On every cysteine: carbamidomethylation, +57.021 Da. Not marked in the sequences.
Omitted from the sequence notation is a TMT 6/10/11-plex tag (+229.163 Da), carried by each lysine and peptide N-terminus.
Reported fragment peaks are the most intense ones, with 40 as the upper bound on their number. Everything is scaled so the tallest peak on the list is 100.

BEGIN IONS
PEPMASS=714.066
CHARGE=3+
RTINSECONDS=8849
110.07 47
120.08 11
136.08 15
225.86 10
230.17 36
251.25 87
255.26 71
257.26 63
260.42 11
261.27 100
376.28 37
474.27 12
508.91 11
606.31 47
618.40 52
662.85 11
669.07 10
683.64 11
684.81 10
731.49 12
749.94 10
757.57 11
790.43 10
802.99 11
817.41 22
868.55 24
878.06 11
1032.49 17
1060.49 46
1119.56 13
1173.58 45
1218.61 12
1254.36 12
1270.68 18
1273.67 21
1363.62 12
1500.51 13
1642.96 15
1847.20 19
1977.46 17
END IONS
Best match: MSGTPGGNELVHILEK
Reliability: high
Elemental formula: C88[13C]8H160N22[15N]2O28S | Calculated monoisotopic mass: 2139.1764 Da | Matched intensity: 37% | Protein match: Glutamate carboxypeptidase 2 (MGAL_10B071643, A0A8B6F005) | Residues: 140-155 | Precursor neutral mass: 2139.176 Da
Peaks accounted for:
y1	376.28
y3	618.40
y4	731.49
y5	868.55
b4	606.31
b7	817.41
b9	1060.49
b10	1173.58
a9	1032.49
H immonium	110.07
whole tag	230.17

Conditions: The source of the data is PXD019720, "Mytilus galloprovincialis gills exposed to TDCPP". The sample comes from Mytilus galloprovincialis. The sample: run type: fraction series; material: gills; mixed conditions: control, solvent control (acetone) and TDCPP 10 µg/L at 7 and 28 days; extract: high pH reversed-phase peptide fraction; fraction: fraction 5. Proteins were subjected to digestion with trypsin. Acquisition instrument: LTQ Orbitrap Elite.